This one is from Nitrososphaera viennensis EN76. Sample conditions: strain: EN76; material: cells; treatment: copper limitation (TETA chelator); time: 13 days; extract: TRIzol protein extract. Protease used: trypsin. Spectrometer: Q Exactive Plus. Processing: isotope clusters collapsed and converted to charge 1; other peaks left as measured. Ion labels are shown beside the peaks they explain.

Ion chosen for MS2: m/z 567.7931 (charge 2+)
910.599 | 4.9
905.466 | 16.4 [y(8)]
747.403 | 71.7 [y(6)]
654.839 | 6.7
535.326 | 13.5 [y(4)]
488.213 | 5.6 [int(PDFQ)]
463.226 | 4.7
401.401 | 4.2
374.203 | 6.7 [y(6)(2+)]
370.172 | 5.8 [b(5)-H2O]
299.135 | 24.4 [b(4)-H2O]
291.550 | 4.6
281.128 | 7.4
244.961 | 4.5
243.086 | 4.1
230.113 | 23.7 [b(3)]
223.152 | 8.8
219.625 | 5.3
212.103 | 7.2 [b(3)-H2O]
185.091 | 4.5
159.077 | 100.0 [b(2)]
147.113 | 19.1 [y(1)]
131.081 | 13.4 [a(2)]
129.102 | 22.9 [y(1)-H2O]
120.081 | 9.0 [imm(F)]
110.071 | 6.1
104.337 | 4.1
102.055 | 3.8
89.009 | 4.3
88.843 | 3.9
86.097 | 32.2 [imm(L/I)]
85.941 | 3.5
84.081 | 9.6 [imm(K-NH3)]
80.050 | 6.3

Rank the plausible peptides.
TGASAPDFQLK
Estimated probability: 99%